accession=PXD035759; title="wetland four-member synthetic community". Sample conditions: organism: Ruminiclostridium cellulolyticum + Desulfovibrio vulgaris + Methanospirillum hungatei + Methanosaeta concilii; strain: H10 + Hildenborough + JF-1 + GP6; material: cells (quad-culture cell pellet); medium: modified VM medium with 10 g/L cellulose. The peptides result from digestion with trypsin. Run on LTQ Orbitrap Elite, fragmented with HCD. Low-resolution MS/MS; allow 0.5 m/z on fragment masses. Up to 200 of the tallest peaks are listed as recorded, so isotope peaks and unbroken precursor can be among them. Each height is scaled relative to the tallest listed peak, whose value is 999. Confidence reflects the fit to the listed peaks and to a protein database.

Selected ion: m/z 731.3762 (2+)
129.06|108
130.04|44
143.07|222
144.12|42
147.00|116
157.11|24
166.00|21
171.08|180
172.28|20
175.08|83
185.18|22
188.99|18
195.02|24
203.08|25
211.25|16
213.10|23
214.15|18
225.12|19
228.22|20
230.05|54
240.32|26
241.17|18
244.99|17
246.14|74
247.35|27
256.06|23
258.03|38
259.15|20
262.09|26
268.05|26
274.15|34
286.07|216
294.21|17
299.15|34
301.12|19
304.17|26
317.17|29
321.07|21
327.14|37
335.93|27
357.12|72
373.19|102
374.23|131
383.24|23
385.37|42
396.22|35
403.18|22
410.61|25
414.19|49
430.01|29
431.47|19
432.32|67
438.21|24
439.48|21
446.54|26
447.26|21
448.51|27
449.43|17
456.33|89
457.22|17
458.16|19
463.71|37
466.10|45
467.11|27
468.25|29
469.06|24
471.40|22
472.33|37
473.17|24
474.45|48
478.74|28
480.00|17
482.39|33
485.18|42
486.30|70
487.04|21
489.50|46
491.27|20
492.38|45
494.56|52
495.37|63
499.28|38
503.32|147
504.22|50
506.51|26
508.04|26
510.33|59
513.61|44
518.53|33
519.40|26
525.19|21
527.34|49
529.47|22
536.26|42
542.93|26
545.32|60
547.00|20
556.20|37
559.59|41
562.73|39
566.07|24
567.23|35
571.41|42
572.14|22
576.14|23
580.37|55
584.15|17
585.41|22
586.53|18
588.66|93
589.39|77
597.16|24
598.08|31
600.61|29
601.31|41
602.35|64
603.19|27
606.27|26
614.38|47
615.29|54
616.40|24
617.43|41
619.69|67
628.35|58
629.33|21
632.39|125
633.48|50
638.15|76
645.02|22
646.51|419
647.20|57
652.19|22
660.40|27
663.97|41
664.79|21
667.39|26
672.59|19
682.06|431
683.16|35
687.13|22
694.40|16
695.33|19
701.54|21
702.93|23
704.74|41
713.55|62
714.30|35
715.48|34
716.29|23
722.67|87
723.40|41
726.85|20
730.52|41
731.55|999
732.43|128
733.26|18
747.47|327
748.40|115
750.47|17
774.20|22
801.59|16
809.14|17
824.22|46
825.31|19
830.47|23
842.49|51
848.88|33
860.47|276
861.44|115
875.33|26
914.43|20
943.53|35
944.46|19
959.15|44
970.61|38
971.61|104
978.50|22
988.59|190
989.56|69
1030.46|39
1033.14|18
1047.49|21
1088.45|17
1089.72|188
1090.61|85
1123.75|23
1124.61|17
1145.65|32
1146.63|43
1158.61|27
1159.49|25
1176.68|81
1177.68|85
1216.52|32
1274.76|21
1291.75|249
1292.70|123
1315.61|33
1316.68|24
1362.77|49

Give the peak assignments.
y12 2+ = 682.06, y11 2+ = 646.51, y6 = 747.47, y7 = 860.47, y11 = 1291.75, a2 = 143.07, b3 = 286.07, y8 = 988.59, y9 = 1089.72, b2 = 171.08, y4 = 503.32, y3 = 374.23, y5 = 632.39, y11 iso1 = 1292.70, y1 = 147.00, y6 iso1 = 748.40, y7 iso1 = 861.44, y1-H2O = 129.06, b4 = 373.19, b5-H2O = 456.33, precursor-H2O 2+ = 722.67, y9 iso1 = 1090.61, y10 = 1176.68, y2 = 246.14, y8 iso1 = 989.56, b6 = 602.35, y9 2+ = 545.32, y7-H2O = 842.49, y4 iso1 = 504.22, y5 iso1 = 633.48, y12 = 1362.77, y5-H2O = 614.38, a3 = 258.03, b12 = 1315.61, b11 = 1216.52, b6 iso1 = 603.19, y10-H2O = 1158.61, b3-H2O = 268.05, b12 iso1 = 1316.68, b8 = 830.47, y2-H2O = 228.22, b10 = 1088.45, b5-H2O iso1 = 457.22

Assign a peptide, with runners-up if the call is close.
VADSTQIDEEKVK
Match confidence: 99%